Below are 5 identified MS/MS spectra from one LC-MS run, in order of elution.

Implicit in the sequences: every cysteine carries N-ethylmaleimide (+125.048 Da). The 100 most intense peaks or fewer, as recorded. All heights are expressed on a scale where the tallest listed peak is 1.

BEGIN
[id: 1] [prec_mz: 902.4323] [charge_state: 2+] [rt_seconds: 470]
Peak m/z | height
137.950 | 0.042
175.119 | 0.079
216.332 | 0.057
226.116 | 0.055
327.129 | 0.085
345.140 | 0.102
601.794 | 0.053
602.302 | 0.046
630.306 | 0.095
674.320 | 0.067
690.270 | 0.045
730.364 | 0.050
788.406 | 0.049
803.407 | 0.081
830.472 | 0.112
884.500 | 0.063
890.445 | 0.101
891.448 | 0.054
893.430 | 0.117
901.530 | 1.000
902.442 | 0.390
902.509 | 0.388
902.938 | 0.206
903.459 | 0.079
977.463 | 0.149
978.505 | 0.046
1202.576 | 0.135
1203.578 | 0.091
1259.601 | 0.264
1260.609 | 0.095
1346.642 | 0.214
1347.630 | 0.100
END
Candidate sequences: {"ESQLSGPQSSGGASGGGGKR": "90%"}
Ion assignments: y1 at 175.119, int. PQ at 226.116, b3-H2O at 327.129, b3 at 345.140, y14++ at 601.794, y15++ at 630.306, y17++ at 730.364, y10 at 803.407, y11 at 890.445, y11 isotope at 891.448, prec-H2O++ at 893.430, y12 at 977.463, y14 at 1202.576, y14 isotope at 1203.578, y15 at 1259.601, y15 isotope at 1260.609, y16 at 1346.642

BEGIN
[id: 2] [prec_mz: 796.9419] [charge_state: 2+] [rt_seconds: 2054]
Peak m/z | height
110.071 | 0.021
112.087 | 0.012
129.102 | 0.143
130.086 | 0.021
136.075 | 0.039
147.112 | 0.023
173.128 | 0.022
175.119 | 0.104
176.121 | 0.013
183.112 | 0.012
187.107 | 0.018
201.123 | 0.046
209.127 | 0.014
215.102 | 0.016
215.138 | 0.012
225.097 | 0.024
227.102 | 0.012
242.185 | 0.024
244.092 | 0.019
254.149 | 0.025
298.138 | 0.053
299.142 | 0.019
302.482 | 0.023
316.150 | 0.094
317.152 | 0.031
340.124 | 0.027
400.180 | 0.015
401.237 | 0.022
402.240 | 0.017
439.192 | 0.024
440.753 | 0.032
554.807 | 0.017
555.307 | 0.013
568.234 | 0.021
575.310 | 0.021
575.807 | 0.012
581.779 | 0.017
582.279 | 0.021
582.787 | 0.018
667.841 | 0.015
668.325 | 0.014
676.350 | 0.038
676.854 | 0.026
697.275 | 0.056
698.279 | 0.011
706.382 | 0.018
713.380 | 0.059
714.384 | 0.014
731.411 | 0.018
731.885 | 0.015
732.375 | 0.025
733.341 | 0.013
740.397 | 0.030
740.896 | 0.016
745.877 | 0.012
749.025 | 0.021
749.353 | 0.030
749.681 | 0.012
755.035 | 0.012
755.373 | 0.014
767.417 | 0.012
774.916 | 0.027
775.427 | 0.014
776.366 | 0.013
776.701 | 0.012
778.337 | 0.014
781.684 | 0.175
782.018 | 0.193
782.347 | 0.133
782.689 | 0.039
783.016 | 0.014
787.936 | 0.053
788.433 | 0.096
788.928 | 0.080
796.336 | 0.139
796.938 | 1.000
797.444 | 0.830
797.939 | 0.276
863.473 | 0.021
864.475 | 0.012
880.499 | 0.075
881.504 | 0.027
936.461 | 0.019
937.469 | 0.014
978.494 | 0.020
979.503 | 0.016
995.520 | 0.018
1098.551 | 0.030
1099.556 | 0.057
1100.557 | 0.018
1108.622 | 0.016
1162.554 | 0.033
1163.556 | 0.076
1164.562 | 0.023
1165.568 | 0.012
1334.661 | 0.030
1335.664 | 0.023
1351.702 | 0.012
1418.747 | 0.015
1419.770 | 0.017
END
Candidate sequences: {"IKNEIDSTLTFRR": "99%"}
Ion assignments: imm(R-NH3) at 112.087, y1 at 175.119, y1 isotope at 176.121, b2 at 242.185, int. IDS-H2O at 298.138, int. IDS-H2O isotope at 299.142, int. IDS at 316.150, int. IDS isotope at 317.152, y7++ at 440.753, y9++ at 554.807, y9++ isotope at 555.307, y11-NH3++ at 667.841, y11++ at 676.350, y11++ isotope at 676.854, b6 at 713.380, b6 isotope at 714.384, y12-NH3++ at 731.885, y12++ at 740.397, y12++ isotope at 740.896, prec-H2O++ at 787.936, prec-NH3++ at 788.433, prec-NH3++ isotope at 788.928, prec++ at 796.938, prec++ isotope at 797.444, prec++ 2nd isotope at 797.939, y7-NH3 at 863.473, y7-NH3 isotope at 864.475, y7 at 880.499, y7 isotope at 881.504, y8-NH3 at 978.494, y8-NH3 isotope at 979.503, y8 at 995.520, b10-NH3 at 1098.551, y9 at 1108.622, y11-NH3 at 1334.661, y11-NH3 isotope at 1335.664, y11 at 1351.702, b12 at 1418.747

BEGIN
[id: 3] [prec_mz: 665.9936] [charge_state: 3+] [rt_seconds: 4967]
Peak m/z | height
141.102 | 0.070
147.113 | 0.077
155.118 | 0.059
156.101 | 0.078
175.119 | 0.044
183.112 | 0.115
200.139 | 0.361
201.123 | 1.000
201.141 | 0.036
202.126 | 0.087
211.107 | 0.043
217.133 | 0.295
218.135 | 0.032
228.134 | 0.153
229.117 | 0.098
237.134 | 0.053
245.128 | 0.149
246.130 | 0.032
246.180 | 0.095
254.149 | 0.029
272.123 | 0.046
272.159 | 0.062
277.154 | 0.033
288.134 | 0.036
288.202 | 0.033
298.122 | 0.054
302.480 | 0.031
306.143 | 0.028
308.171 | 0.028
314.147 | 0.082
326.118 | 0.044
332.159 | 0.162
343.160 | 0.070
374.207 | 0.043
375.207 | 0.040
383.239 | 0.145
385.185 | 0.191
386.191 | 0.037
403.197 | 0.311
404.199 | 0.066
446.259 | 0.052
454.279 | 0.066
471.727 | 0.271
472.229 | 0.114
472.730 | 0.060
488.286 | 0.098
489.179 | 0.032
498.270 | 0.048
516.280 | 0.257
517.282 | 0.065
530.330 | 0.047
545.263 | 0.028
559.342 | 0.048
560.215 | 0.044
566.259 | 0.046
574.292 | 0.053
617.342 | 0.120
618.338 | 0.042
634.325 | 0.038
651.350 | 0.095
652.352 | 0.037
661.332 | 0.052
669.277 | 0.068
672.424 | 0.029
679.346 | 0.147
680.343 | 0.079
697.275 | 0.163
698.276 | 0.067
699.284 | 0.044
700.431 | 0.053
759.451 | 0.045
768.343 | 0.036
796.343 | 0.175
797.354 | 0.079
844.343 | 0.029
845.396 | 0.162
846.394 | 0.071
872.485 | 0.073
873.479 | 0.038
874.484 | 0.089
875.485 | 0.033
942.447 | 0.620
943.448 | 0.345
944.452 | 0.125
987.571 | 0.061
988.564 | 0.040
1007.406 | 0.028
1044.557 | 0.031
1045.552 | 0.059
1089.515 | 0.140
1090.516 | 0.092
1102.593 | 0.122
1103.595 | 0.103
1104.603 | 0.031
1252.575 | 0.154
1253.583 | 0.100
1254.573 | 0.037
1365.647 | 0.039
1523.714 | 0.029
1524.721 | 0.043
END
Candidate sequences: {"DIPFSAIYFPCYAHVK": "99%"}
Ion assignments: y1 at 147.113, a2 at 201.123, a2 isotope at 202.126, b2-H2O at 211.107, b2 at 229.117, y2 at 246.180, int. SAI-H2O at 254.149, int. SAI at 272.159, int. FSA-H2O at 288.134, int. FSA at 306.143, int. AHV at 308.171, int. PFS-H2O at 314.147, int. PFS at 332.159, y3 at 383.239, int. PFSA at 403.197, int. PFSA isotope at 404.199, y4 at 454.279, y7++ at 471.727, y7++ isotope at 472.229, y7++ 2nd isotope at 472.730, int. PCY at 489.179, int. PFSAI at 516.280, int. PFSAI isotope at 517.282, y8++ at 545.263, int. PCYA at 560.215, y5 at 617.342, int. PFSAIY at 679.346, int. PCYAH at 697.275, int. PCYAH isotope at 698.276, int. PCYAH 2nd isotope at 699.284, int. PCYAHV at 796.343, int. PCYAHV isotope at 797.354, y6 at 845.396, y6 isotope at 846.394, y7 at 942.447, y7 isotope at 943.448, y7 2nd isotope at 944.452, y8 at 1089.515, y8 isotope at 1090.516, y9 at 1252.575, y9 isotope at 1253.583, y10 at 1365.647, y12 at 1523.714, y12 isotope at 1524.721
Further peaks fit a co-eluting peptide: AAELIANSLATAGDGLIELR, 3+, precursor 666.70. Ions: y1 at 175.119, b3 at 272.123, y2 at 288.202, y4 at 530.330, y6 at 700.431, y8 at 872.485

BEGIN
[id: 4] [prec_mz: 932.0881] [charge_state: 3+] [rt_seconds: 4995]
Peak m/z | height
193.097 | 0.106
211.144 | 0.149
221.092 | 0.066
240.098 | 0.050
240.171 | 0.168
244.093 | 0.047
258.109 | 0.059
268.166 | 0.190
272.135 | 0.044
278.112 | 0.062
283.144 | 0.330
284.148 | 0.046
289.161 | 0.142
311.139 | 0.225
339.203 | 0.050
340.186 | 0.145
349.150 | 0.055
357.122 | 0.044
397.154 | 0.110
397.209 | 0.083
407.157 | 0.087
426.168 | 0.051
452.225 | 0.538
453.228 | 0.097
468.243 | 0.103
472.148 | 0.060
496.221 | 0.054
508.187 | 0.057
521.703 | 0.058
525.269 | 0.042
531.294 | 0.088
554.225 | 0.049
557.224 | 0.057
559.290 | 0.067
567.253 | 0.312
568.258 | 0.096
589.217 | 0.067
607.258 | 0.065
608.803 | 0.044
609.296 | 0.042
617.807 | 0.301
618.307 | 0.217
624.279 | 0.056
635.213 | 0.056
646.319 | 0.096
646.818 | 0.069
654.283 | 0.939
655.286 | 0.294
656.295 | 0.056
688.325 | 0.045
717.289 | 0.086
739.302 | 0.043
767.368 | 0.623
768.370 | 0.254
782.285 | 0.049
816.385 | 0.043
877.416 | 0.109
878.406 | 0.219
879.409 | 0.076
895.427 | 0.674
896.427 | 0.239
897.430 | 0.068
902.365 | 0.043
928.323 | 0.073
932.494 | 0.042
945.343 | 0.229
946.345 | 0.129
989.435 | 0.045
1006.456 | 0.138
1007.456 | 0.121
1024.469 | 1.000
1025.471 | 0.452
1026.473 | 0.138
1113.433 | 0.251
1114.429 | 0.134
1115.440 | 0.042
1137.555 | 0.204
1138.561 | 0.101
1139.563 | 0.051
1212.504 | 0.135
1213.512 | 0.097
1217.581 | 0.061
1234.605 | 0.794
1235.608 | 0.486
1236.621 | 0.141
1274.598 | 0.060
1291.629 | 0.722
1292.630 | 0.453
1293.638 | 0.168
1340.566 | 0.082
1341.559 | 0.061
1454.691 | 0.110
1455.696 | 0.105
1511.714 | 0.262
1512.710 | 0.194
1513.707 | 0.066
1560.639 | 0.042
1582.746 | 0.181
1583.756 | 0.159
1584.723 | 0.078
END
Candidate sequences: {"YFYDQCPAVAGYGPIEQLSDYNR": "99%"}
Ion assignments: int. GY-CO at 193.097, int. PI at 211.144, int. GY at 221.092, int. EQ-H2O at 240.098, int. DQ at 244.093, int. EQ at 258.109, int. PAV at 268.166, y2-NH3 at 272.135, int. YN at 278.112, a2 at 283.144, a2 isotope at 284.148, y2 at 289.161, b2 at 311.139, int. PAVA at 339.203, int. PIE at 340.186, int. AGYG at 349.150, int. QC at 357.122, int. CPA at 397.154, int. GPIE at 397.209, int. YDQ at 407.157, int. FYD at 426.168, y3 at 452.225, y3 isotope at 453.228, int. PIEQ at 468.243, int. DQC at 472.148, int. CPAV at 496.221, int. FYDQ at 554.225, int. PAVAGY at 559.290, y4 at 567.253, y4 isotope at 568.258, y10-H2O++ at 608.803, y10-NH3++ at 609.296, y10++ at 617.807, y10++ isotope at 618.307, int. YDQC at 635.213, y11++ at 646.319, y11++ isotope at 646.818, y5 at 654.283, y5 isotope at 655.286, y5 2nd isotope at 656.295, b5 at 717.289, y6 at 767.368, y6 isotope at 768.370, y7-H2O at 877.416, y7-NH3 at 878.406, y7-NH3 isotope at 879.409, y7 at 895.427, y7 isotope at 896.427, y7 2nd isotope at 897.430, b6-NH3 at 928.323, b6 at 945.343, b6 isotope at 946.345, y8-H2O at 1006.456, y8-H2O isotope at 1007.456, y8 at 1024.469, y8 isotope at 1025.471, y8 2nd isotope at 1026.473, b8 at 1113.433, b8 isotope at 1114.429, b8 2nd isotope at 1115.440, y9 at 1137.555, y9 isotope at 1138.561, y9 2nd isotope at 1139.563, b9 at 1212.504, b9 isotope at 1213.512, y10-NH3 at 1217.581, y10 at 1234.605, y10 isotope at 1235.608, y10 2nd isotope at 1236.621, y11-NH3 at 1274.598, y11 at 1291.629, y11 isotope at 1292.630, y11 2nd isotope at 1293.638, b11 at 1340.566, b11 isotope at 1341.559, y12 at 1454.691, y12 isotope at 1455.696, y13 at 1511.714, y13 isotope at 1512.710, y13 2nd isotope at 1513.707, b13 at 1560.639, y14 at 1582.746, y14 isotope at 1583.756

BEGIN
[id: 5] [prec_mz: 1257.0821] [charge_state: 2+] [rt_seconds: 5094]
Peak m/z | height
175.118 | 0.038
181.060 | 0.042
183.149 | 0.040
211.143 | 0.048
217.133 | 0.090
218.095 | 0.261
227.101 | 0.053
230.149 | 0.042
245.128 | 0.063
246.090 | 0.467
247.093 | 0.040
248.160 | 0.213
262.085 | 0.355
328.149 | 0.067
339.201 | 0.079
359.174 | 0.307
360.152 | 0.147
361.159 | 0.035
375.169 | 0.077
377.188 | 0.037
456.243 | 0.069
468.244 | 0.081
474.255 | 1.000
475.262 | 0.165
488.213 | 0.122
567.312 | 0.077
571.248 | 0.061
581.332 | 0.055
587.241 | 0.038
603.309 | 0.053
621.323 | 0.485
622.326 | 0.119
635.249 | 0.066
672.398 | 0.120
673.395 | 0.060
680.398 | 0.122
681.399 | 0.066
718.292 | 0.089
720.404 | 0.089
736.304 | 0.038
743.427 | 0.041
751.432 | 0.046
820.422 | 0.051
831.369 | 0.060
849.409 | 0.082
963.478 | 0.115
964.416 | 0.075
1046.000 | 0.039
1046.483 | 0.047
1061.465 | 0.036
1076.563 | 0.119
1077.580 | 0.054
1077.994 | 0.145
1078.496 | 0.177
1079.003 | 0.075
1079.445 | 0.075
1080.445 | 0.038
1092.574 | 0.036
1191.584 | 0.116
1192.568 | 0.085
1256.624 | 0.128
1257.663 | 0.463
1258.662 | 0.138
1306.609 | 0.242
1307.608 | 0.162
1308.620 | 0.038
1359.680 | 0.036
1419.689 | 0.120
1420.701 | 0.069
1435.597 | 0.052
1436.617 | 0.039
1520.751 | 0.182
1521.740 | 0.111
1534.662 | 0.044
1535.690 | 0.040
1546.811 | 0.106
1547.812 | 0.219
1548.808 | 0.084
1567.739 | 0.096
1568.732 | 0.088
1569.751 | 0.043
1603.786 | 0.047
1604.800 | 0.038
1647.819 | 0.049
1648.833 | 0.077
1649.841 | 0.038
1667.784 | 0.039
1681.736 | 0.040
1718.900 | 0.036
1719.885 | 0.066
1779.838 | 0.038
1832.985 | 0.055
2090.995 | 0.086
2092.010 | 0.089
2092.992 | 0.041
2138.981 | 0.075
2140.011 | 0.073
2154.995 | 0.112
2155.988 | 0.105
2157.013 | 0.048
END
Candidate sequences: {"NMIPFDQM(+15.99)TIDDLNEVFPETK": "99%"}
Ion assignments: int. IP-CO at 183.149, int. IP at 211.143, int. PF-CO at 217.133, a2 at 218.095, int. PE at 227.101, y2-H2O at 230.149, int. PF at 245.128, b2 at 246.090, b2 isotope at 247.093, y2 at 248.160, int. PET at 328.149, b3 at 359.174, int. PFD at 360.152, int. PFD isotope at 361.159, y4-H2O at 456.243, y4 at 474.255, y4 isotope at 475.262, int. PFDQ at 488.213, y5-H2O at 603.309, y5 at 621.323, y5 isotope at 622.326, int. PFDQM(+15.99) at 635.249, y8 at 963.478, y18-CH4SO++ at 1046.000, y9 at 1076.563, y18++ at 1077.994, y18++ isotope at 1078.496, y18++ 2nd isotope at 1079.003, y10 at 1191.584, y11 at 1306.609, y11 isotope at 1307.608, y11 2nd isotope at 1308.620, y12 at 1419.689, y12 isotope at 1420.701, y13 at 1520.751, y14-CH4SO at 1603.786, y14-CH4SO isotope at 1604.800, y14 at 1667.784, y18-CH4SO at 2090.995, y18-CH4SO isotope at 2092.010, y18 at 2154.995, y18 isotope at 2155.988

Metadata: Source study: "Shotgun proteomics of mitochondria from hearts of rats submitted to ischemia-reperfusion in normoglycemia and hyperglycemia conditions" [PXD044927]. The sample derives from Rattus norvegicus. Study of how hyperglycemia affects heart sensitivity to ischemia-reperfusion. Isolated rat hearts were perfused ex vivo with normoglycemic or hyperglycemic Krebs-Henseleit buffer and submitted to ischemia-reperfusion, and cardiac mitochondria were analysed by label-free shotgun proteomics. Sample conditions: material: cardiac mitochondria; treatment: ex vivo ischemia-reperfusion; medium: hyperglycemic Krebs-Henseleit buffer. The peptides come from proteins digested with trypsin. Instrument | Q Exactive HF.